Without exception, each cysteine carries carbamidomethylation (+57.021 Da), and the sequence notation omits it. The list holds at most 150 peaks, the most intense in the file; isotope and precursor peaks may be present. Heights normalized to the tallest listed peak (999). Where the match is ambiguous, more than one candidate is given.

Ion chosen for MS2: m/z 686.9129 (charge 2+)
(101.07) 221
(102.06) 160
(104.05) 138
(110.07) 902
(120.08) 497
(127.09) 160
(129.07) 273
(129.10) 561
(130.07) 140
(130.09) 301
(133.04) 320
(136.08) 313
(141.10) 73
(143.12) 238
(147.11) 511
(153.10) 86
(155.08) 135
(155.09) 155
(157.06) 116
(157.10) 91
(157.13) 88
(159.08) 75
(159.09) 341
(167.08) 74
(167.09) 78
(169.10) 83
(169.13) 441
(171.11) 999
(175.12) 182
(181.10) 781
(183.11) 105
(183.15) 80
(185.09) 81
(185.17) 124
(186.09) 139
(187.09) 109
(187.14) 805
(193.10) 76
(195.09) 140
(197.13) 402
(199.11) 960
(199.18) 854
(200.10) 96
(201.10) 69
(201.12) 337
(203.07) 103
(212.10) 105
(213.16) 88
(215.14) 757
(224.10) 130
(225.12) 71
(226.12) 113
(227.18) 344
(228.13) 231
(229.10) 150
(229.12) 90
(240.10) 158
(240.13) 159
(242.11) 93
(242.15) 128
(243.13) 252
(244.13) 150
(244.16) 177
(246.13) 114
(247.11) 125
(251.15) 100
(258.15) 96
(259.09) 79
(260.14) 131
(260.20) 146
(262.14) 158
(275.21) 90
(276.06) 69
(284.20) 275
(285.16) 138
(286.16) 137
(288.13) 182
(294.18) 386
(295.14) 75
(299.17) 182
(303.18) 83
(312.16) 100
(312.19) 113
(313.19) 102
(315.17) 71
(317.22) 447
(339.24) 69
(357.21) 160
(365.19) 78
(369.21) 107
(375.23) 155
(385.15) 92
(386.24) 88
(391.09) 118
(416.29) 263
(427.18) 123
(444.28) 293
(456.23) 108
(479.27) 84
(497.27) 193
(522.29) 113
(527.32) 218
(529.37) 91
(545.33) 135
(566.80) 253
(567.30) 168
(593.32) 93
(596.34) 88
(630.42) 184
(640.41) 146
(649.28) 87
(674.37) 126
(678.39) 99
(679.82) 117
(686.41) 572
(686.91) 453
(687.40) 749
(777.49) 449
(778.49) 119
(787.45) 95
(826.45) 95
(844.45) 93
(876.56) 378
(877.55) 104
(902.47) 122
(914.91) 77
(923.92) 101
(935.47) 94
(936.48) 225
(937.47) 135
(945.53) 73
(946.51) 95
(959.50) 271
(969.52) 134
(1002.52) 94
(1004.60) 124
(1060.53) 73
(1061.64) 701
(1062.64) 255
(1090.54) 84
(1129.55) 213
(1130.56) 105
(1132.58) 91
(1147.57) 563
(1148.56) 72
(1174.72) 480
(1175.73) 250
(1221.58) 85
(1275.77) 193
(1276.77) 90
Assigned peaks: 147.11: y1 +K, 260.20: y2 +L, 317.22: y3 +G, 416.29: y4 +V, 529.37: y5 +I, 630.42: y6 +T, 777.49: y7 +F, 876.56: y8 +V, 1004.60: y9 +Q, 1061.64: y10 +G, 1174.72: y11 +L, 1275.77: y12 +T, 199.11: b2 +PT, 312.19: b3 +L, 369.21: b4 +G, 497.27: b5 +Q, 596.34: b6 +V, 844.45: b8 +FT, 129.10: y1-H2O, 130.09: y1-NH3, 181.10: b2-H2O, 294.18: b3-H2O, 826.45: b8-H2O, 171.11: a2, 284.20: a3, 686.91: parent++, 285.16: int(GQV), 299.17: int(LGQ), 101.07: imm Q, 120.08: imm F, 778.49: y7 isotope, 1062.64: y10 isotope, 1175.73: y11 isotope, 1276.77: y12 isotope
Plausible peptides:
* PTLGQVFTIVGLK | 0.99
Formula: C65H109N15O17
Theoretical neutral mass: 1371.8126 Da
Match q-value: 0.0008
Protein match: Moesin/ezrin/radixin homolog 1 (PSYICH_LOCUS12471, A0A9P0D1A4)
Protein positions: 1704-1716
Termini: one end was not made by the enzyme

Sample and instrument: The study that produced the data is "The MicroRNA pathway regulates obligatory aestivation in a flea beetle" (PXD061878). Sample organism: Psylliodes chrysocephalus. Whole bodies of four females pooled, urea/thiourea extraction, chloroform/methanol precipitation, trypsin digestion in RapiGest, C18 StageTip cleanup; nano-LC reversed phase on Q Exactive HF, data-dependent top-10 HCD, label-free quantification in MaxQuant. Recorded for this sample: material: whole body, adult females (pool of 4). Enzyme: trypsin. Fragment ions were generated by HCD.